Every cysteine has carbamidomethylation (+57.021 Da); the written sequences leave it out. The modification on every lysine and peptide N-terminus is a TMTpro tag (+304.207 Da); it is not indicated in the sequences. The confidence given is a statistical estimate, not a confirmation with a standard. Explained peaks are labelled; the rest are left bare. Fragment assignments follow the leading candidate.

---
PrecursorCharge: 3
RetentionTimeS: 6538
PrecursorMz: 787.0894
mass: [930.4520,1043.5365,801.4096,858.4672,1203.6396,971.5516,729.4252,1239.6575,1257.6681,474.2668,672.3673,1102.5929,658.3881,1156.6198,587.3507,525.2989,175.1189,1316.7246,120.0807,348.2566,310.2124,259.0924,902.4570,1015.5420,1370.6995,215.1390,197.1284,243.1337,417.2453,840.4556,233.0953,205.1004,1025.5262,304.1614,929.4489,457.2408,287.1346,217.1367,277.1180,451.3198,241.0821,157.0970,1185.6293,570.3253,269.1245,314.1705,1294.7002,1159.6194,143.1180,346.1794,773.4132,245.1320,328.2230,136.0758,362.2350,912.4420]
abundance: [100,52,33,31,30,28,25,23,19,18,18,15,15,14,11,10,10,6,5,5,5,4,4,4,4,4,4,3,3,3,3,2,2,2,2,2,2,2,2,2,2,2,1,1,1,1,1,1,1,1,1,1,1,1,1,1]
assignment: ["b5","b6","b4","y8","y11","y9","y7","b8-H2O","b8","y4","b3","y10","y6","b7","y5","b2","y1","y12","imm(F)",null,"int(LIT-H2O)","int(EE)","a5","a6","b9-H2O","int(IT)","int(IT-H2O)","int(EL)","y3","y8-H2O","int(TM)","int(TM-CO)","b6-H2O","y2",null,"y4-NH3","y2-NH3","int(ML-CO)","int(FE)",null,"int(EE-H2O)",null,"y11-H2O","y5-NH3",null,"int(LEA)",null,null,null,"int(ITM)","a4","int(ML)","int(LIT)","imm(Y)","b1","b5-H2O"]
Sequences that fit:
#1 GYFEELITMLEAALGLER - confident
PTMs: only the fixed ones
Formula: C101[13C]7H172N22[15N]2O32S
Organism: Rattus norvegicus
Precursor neutral mass: 2358.246 Da
Stretches of unproven order: none

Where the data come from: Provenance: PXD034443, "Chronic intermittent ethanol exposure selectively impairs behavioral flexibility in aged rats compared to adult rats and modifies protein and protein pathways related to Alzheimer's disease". The analysed material came from Rattus norvegicus. Conditions of this sample: material: hippocampus; time: aged (70 weeks old at start); tmt mix: ethanol gavage and water gavage rats; fraction: 23. Proteolysis: trypsin. Mass spectrometer: Q Exactive HF.